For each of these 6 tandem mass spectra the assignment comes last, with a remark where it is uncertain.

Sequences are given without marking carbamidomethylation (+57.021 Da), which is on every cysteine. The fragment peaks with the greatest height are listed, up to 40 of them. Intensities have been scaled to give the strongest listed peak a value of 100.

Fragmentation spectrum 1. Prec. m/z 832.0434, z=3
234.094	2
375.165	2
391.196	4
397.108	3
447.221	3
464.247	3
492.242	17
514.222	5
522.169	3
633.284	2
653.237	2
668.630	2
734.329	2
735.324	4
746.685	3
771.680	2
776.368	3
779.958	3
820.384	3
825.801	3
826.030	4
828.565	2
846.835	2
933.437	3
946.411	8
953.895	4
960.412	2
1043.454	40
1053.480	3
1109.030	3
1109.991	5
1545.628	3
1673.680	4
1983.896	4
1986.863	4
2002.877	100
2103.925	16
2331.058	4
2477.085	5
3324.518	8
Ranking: unassigned
Neutral mass: 2493.108 Da

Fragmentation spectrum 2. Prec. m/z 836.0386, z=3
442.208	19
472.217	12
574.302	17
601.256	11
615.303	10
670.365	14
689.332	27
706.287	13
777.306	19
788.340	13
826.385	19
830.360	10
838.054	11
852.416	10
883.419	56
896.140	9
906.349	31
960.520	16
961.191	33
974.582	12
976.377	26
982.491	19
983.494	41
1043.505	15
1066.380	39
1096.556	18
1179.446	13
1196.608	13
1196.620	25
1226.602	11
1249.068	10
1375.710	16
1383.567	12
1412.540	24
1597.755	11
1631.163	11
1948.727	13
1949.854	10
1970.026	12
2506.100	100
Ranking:
* MWDVST[-18.0106]GM[+15.9949]CLMTLVGHDNWVR | 0.10
* M[+15.9949]WD[-18.0106]VSTGMCLMTLVGHDNWVR | 0.10
* MWD[-18.0106]VSTGM[+15.9949]CLMTLVGHDNWVR | 0.05
* MWDVS[-18.0106]TGM[+15.9949]CLMTLVGHDNWVR | 0.05
Localization is not certain.
Neutral mass: 2505.094 Da
Matched peaks for the leading candidate:
442.208	19	y7^2+
472.217	12	unknown
574.302	17	y4
601.256	11	unknown
615.303	10	unknown
670.365	14	unknown
689.332	27	y5
706.287	13	unknown
777.306	19	unknown
788.340	13	unknown
826.385	19	y6
830.360	10	parent-NH3^3+
838.054	11	unknown
852.416	10	unknown
883.419	56	y7
896.140	9	unknown
906.349	31	b8
960.520	16	unknown
961.191	33	unknown
974.582	12	unknown
976.377	26	unknown
982.491	19	y8
983.494	41	unknown
1043.505	15	unknown
1066.380	39	b9
1096.556	18	unknown
1179.446	13	b10
1196.608	13	unknown
1196.620	25	y10
1226.602	11	unknown
1249.068	10	unknown
1375.710	16	unknown
1383.567	12	unknown
1412.540	24	unknown
1597.755	11	unknown
1631.163	11	unknown
1948.727	13	unknown
1949.854	10	unknown
1970.026	12	unknown
2506.100	100	parent

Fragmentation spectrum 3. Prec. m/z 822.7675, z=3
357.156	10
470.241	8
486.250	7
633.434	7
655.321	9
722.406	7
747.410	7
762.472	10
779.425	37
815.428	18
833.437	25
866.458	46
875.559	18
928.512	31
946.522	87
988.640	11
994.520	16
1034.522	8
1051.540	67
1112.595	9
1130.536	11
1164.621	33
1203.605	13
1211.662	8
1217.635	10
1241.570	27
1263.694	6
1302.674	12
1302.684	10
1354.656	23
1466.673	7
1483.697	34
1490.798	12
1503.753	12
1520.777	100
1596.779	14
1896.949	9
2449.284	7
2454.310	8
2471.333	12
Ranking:
* KEEVFLSIPCVLGQSGITDFVK | 0.90
Mass error: -2.8 ppm
Bond coverage: 10 of 21
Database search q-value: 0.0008
Protein's organism: Mus musculus
Neutral mass: 2465.281 Da
Matched peaks:
357.156	10	int. PCV
470.241	8	int. IPCV
486.250	7	b4
633.434	7	unknown
655.321	9	int. PCVLGQ
722.406	7	y6
747.410	7	unknown
762.472	10	unknown
779.425	37	y7
815.428	18	b7-H2O
833.437	25	b7
866.458	46	y8
875.559	18	unknown
928.512	31	b8-H2O
946.522	87	b8
988.640	11	unknown
994.520	16	y9
1034.522	8	y10-NH3
1051.540	67	y10
1112.595	9	unknown
1130.536	11	unknown
1164.621	33	y11
1203.605	13	b10
1211.662	8	unknown
1217.635	10	unknown
1241.570	27	unknown
1263.694	6	y12
1302.674	12	b11
1302.684	10	unknown
1354.656	23	unknown
1466.673	7	unknown
1483.697	34	unknown
1490.798	12	unknown
1503.753	12	y14-NH3
1520.777	100	y14
1596.779	14	unknown
1896.949	9	unknown
2449.284	7	unknown
2454.310	8	unknown
2471.333	12	unknown

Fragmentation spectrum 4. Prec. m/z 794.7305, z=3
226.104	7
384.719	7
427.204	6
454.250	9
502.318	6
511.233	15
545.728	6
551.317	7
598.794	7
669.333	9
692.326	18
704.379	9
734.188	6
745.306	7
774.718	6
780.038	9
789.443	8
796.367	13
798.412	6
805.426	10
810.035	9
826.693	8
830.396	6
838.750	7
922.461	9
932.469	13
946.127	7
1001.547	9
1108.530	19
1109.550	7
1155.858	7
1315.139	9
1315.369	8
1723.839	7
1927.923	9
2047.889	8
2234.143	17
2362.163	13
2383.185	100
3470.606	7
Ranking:
* LCQHFEALHSGTPVTN[+0.9840]SLLEK | 0.85
Mass error: +0.5 ppm
Bond coverage: 4 of 20
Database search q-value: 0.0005
Protein's organism: Mus musculus
Neutral mass: 2381.170 Da
Matched peaks:
226.104	7	unknown
384.719	7	unknown
427.204	6	unknown
454.250	9	unknown
502.318	6	y4
511.233	15	unknown
545.728	6	unknown
551.317	7	unknown
598.794	7	unknown
669.333	9	unknown
692.326	18	unknown
704.379	9	y6
734.188	6	unknown
745.306	7	unknown
774.718	6	unknown
780.038	9	unknown
789.443	8	unknown
796.367	13	unknown
798.412	6	unknown
805.426	10	y7
810.035	9	unknown
826.693	8	unknown
830.396	6	unknown
838.750	7	unknown
922.461	9	unknown
932.469	13	unknown
946.127	7	unknown
1001.547	9	y9
1108.530	19	unknown
1109.550	7	unknown
1155.858	7	unknown
1315.139	9	unknown
1315.369	8	unknown
1723.839	7	unknown
1927.923	9	unknown
2047.889	8	unknown
2234.143	17	unknown
2362.163	13	unknown
2383.185	100	unknown
3470.606	7	unknown

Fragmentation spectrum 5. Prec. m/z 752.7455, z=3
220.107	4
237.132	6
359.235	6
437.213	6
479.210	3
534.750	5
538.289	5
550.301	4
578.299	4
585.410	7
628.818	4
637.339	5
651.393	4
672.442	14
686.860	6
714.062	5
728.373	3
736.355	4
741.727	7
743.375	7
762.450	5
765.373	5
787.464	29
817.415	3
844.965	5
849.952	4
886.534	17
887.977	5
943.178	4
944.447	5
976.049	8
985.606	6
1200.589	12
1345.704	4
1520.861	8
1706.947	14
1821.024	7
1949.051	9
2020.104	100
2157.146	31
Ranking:
* VHAELADVLTEAVVDSILAIR and a sodium ion in place of a proton (+21.982 Da), position not fixed by the fragments | 0.90
Protein's organism: Mus musculus
Neutral mass: 2255.215 Da
Matched peaks:
220.107	4	unknown
237.132	6	b2
359.235	6	y3
437.213	6	b4
479.210	3	unknown
534.750	5	unknown
538.289	5	unknown
550.301	4	b5
578.299	4	unknown
585.410	7	y5
628.818	4	unknown
637.339	5	unknown
651.393	4	unknown
672.442	14	y6
686.860	6	unknown
714.062	5	unknown
728.373	3	unknown
736.355	4	b7
741.727	7	unknown
743.375	7	unknown
762.450	5	unknown
765.373	5	unknown
787.464	29	y7
817.415	3	b8-H2O
844.965	5	y16-H2O^2+
849.952	4	unknown
886.534	17	y8
887.977	5	unknown
943.178	4	unknown
944.447	5	unknown
976.049	8	unknown
985.606	6	y9
1200.589	12	b11
1345.704	4	unknown
1520.861	8	y14
1706.947	14	y16
1821.024	7	unknown
1949.051	9	y18
2020.104	100	y19
2157.146	31	y20

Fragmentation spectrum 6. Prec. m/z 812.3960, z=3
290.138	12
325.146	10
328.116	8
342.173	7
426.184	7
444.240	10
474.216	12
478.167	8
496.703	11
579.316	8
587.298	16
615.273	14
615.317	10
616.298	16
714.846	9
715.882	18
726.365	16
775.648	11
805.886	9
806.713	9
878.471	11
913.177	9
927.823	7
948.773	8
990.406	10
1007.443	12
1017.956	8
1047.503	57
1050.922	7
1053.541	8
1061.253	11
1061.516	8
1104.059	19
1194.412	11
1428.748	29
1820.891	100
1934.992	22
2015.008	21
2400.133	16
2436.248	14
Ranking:
* NNLCLPICPPNIESMEILGTK with a sodium ion in place of a proton (+21.982 Da) (unlocalised) | 0.40
Neutral mass: 2434.166 Da
Matched peaks:
290.138	12	unknown
325.146	10	b3-NH3
328.116	8	unknown
342.173	7	b3
426.184	7	unknown
444.240	10	unknown
474.216	12	unknown
478.167	8	unknown
496.703	11	unknown
579.316	8	unknown
587.298	16	unknown
615.273	14	unknown
615.317	10	unknown
616.298	16	unknown
714.846	9	unknown
715.882	18	unknown
726.365	16	unknown
775.648	11	unknown
805.886	9	y14^2+
806.713	9	parent-NH3^3+
878.471	11	y8
913.177	9	unknown
927.823	7	unknown
948.773	8	unknown
990.406	10	unknown
1007.443	12	unknown
1017.956	8	unknown
1047.503	57	y18^2+
1050.922	7	unknown
1053.541	8	unknown
1061.253	11	unknown
1061.516	8	unknown
1104.059	19	y19^2+
1194.412	11	unknown
1428.748	29	unknown
1820.891	100	y16
1934.992	22	unknown
2015.008	21	unknown
2400.133	16	unknown
2436.248	14	unknown

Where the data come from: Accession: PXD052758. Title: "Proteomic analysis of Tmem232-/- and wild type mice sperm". The sample was prepared from Mus musculus. The protein sample was treated with trypsin for digestion. The instrument was timsTOF Pro. Multiply charged fragments may be listed at their singly charged m/z, since the data were charge-deconvoluted.